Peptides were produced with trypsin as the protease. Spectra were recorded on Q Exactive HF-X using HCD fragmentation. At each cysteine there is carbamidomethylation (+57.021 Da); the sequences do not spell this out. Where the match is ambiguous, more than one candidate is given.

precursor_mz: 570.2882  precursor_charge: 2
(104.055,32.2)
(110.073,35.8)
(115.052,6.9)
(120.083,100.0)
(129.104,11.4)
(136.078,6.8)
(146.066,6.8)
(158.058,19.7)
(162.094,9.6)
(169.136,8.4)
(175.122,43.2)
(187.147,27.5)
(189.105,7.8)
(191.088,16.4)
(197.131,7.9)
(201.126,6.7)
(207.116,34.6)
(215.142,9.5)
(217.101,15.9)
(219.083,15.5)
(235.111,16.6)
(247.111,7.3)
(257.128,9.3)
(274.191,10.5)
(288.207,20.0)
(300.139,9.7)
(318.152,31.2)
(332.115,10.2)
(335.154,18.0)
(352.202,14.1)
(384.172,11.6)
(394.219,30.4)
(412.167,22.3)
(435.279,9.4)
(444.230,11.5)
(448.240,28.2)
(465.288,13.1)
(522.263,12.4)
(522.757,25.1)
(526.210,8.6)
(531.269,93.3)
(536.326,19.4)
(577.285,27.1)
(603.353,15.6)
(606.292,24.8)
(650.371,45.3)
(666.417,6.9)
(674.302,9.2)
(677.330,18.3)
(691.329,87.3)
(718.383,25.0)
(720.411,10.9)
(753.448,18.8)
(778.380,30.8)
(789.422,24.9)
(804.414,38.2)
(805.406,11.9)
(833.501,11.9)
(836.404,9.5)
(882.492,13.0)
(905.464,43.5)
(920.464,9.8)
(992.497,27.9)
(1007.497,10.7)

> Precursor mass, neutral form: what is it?
1138.562 Da, from (m/z − 1.00728) × 2.

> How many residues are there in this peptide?
Number of residues: 9.

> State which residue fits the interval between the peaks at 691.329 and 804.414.
For a gap of 113.085, the match is leucine or isoleucine (L/I), with residue mass 113.084.

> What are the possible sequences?
FSTLNEICR [secure]

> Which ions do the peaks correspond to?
{"120.083": "imm F", "175.122": "y1", "207.116": "a2", "217.101": "b2-H2O", "235.111": "b2", "318.152": "b3-H2O", "335.154": "y2", "444.230": "y7-H2O^2", "448.240": "y3", "577.285": "y4", "674.302": "y5-NH3", "691.329": "y5", "804.414": "y6", "905.464": "y7", "992.497": "y8"}

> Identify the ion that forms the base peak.
The peak at m/z 120.083 is assigned to imm F, which represents the immonium ion of phenylalanine.

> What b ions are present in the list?
b2.

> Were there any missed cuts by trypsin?
Missed sites: 0.

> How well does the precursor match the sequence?
Computed m/z 570.2793, giving +15.6 ppm error.